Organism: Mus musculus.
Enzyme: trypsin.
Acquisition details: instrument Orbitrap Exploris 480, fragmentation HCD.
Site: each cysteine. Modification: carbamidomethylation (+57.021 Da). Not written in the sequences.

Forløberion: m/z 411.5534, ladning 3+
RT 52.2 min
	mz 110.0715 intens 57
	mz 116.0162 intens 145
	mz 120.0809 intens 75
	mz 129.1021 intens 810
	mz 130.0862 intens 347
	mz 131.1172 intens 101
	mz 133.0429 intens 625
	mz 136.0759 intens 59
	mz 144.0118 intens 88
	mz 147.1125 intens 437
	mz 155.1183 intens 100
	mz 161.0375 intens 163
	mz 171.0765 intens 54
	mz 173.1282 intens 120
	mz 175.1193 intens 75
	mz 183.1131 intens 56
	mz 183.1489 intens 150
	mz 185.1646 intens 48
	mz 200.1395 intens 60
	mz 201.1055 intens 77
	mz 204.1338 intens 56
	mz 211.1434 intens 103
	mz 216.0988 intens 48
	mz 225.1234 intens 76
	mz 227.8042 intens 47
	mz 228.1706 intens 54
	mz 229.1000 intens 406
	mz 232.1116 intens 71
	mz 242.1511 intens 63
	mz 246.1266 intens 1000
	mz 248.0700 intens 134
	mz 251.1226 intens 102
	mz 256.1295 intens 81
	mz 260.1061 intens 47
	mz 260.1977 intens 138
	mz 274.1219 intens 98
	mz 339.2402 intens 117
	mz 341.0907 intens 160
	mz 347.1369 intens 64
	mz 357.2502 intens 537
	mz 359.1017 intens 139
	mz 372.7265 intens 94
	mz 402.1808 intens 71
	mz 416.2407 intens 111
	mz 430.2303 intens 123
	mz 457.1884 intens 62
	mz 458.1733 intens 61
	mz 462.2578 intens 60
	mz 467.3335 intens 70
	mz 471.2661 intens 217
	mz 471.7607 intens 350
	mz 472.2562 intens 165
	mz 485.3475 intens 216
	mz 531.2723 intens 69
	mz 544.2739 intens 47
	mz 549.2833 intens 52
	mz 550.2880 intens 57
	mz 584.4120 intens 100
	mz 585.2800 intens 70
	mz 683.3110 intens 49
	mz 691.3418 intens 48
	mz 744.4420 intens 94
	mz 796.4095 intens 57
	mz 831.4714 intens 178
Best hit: CLQSCVKPLK
Confidence: very high
Other possibilities: none close
Calculated monoisotopic mass: 1231.6417 Da; Matched intensity: 66%; Backbone bonds with an ion: 8 of 9; From protein: Glutaminase kidney isoform, mitochondrial (Gls, D3Z7P3); Position in protein: 288-297; Measured neutral mass: 1231.638 Da; Peptide ends: one end was not made by the enzyme; Order not fixed by the main ion series: C1-L2
Peak labels: 246.1266 a(2); 129.1021 y(1)-H2O; 133.0429 a(1); 357.2502 y(3); 147.1125 y(1); 471.7607 y(8)-NH3^2+; 130.0862 y(1)-NH3; 471.2661 y(8)-H2O^2+; 485.3475 y(4); 831.4714 y(7); 183.1489 internal PL-CO; 260.1977 y(2); 248.0700 internal SC; 339.2402 y(3)-H2O; 416.2407 y(7)^2+; 211.1434 internal PL; 584.4120 y(5); 274.1219 b(2); 744.4420 y(6); 372.7265 y(6)^2+; 232.1116 internal CV-CO; 402.1808 b(3); 467.3335 y(4)-H2O; 347.1369 internal SCV; 242.1511 internal LQ; 228.1706 internal VK; 216.0988 internal QS; 260.1061 internal CV